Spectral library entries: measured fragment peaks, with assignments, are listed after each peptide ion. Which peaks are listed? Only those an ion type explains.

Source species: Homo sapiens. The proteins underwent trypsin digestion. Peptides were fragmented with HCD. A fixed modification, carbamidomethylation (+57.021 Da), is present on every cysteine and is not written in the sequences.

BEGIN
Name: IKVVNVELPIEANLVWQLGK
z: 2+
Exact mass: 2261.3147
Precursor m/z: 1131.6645
# M/Z | Relative | label
129.102 | 88 | y1-H2O
159.092 | 15 | immonium W
171.149 | 9 | int(VV-CO)
186.124 | 17 | y2-H2O
199.144 | 7 | int(VV)
204.135 | 14 | y2
214.118 | 27 | int(VN)
242.186 | 41 | b2
313.187 | 28 | int(VVN)
315.145 | 19 | int(WQ)
317.218 | 43 | y3
323.244 | 14 | b3-H2O
327.201 | 13 | int(NLV)
327.238 | 15 | int(KVV)
340.186 | 17 | int(ELP)
341.254 | 43 | b3
343.161 | 19 | int(NVE)
412.258 | 7 | int(VVNV)
428.253 | 6 | y4-NH3
440.324 | 8 | b4
445.277 | 14 | y4
456.244 | 14 | int(NVEL)
525.269 | 15 | int(PIEAN)
537.340 | 18 | b5-NH3
554.364 | 9 | b5
631.354 | 67 | y5
636.408 | 17 | b6-NH3
638.352 | 18 | int(PIEANL)
653.435 | 20 | b6
730.421 | 22 | y6
765.455 | 7 | b7-NH3
782.480 | 23 | b7
895.570 | 36 | b8
1028.589 | 20 | y9
1367.769 | 100 | y12
1480.839 | 17 | y13
1609.902 | 22 | y14
END
Certainty: 99%

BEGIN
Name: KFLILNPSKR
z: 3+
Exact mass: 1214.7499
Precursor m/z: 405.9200
# M/Z | Relative | label
112.088 | 10 | immonium R-NH3
120.081 | 100 | immonium F
129.112 | 7 | immonium R
158.093 | 6 | y1-NH3
175.119 | 90 | y1
199.181 | 26 | int(LI-CO)
227.176 | 17 | int(LI)
233.165 | 29 | int(FL-CO)
244.153 | 17 | y4^2
259.146 | 10 | b2-NH3
261.160 | 20 | int(FL)
303.214 | 6 | y2
371.245 | 17 | b3-H2O
372.231 | 18 | b3-NH3
373.222 | 7 | y3-NH3
389.253 | 8 | b3
390.246 | 34 | y3
470.276 | 14 | y4-NH3
487.299 | 91 | y4
502.336 | 30 | b4
584.314 | 8 | y5-NH3
601.343 | 27 | y5
615.428 | 7 | b5
697.393 | 8 | y6-NH3
714.425 | 32 | y6
827.503 | 9 | y7
END
Certainty: 90%